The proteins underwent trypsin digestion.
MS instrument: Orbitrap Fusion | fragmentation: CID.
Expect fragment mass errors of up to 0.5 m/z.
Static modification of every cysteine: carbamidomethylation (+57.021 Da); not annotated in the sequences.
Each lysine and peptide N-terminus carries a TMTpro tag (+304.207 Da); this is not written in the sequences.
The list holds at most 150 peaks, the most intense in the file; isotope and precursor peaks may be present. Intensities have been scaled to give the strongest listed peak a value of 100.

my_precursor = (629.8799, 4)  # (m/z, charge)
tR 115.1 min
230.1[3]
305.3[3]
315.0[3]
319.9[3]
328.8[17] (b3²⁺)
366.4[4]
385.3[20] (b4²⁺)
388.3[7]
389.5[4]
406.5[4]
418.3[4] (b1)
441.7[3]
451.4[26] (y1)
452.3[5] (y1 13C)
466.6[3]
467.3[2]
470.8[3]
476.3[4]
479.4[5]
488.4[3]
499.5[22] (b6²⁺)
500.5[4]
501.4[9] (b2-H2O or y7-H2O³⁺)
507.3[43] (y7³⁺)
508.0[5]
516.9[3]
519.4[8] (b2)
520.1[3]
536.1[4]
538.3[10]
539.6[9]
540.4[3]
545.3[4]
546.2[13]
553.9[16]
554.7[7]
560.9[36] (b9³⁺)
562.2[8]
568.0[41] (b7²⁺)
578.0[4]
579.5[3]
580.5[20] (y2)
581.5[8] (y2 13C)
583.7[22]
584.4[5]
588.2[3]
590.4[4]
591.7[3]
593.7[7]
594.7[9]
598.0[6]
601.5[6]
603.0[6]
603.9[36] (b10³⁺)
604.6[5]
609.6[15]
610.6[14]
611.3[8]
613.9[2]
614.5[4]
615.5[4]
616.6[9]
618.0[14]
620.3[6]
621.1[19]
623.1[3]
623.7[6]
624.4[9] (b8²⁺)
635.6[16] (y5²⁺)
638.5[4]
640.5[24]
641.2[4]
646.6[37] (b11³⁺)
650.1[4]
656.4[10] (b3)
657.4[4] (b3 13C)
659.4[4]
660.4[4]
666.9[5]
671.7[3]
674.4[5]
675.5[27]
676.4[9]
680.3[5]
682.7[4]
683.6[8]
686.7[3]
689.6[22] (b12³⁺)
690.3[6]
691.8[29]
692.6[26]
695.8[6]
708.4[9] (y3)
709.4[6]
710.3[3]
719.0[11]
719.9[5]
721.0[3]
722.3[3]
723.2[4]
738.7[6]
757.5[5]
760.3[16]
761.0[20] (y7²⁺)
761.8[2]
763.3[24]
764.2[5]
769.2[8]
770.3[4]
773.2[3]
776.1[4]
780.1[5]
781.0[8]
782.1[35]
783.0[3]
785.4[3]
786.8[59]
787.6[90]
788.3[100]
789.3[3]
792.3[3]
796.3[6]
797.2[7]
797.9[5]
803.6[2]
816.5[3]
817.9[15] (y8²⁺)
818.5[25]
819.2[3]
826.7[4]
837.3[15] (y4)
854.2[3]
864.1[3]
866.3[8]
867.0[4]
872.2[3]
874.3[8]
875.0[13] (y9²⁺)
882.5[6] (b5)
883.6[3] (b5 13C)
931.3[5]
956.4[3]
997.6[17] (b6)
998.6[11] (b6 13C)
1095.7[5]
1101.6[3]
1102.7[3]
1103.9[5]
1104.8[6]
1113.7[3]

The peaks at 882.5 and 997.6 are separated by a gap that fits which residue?
The distance between the peaks is 115.1, which fits the residue mass of aspartate (D), 115.0.

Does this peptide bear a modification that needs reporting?
The answer is no.

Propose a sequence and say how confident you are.
  LTHLIDHLKEQEK: 99%

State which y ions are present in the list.
y1, y2, y3, y4, y5, y7, y8 and y9.

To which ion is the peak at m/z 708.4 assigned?
The signal at m/z 708.4 corresponds to y3, namely the last 3 residues (QEK), charge 1+.

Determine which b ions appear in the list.
b1, b2, b3, b4, b5, b6, b7, b8, b9, b10, b11 and b12.

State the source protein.
Pericentriolar material 1 protein (PCM1, Q15154), residues 239 to 251.